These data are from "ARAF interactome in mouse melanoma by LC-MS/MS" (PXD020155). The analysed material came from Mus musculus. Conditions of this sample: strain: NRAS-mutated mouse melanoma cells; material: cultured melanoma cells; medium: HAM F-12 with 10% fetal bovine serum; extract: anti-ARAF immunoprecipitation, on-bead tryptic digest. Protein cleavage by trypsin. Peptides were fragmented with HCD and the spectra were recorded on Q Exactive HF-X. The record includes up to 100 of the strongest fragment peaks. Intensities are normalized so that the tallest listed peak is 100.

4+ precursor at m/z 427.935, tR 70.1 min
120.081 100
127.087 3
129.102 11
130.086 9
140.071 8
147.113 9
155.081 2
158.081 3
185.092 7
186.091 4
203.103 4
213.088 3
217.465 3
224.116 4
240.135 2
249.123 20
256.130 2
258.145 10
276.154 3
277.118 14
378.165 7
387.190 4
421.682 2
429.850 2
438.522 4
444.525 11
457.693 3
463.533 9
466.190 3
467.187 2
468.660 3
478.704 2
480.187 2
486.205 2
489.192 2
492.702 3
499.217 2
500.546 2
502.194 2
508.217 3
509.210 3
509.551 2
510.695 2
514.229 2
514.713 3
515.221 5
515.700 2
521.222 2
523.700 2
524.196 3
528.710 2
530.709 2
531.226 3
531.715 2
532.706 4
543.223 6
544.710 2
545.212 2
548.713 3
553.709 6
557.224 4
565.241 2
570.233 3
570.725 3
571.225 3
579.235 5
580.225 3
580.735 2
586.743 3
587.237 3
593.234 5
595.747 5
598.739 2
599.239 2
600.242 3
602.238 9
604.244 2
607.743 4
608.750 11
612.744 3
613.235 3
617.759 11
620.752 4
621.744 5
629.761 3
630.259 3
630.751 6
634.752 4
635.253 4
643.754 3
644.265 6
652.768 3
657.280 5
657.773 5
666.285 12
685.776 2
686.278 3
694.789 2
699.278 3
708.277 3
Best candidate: FETPGIMQFTNEEK with a calcium ion in place of two protons (+37.947 Da); the site is not settled, 90%
Protein match: 2-oxoglutarate dehydrogenase complex component E1 (Ogdh, Q60597)
Species: Mus musculus
Fragment matches: 120.08: imm(F); 249.12: a2+; 277.12: b2+; 666.29: y11++; 617.76: y10++; 129.10: y1-H2O+; 608.75: y10-H2O++; 258.15: y2-H2O+; 130.09: y1-NH3+; 147.11: y1+; 378.17: b3+; 657.28: y11-H2O++; 657.77: y11-NH3++; 532.71: y8++; 276.15: y2+; 127.09: internal PG-CO; 524.20: y8-NH3++; 523.70: y8-H2O++; 514.23: b5-H2O+; 580.74: y9-NH3++; 256.13: internal TPG; 467.19: y7++; 155.08: internal PG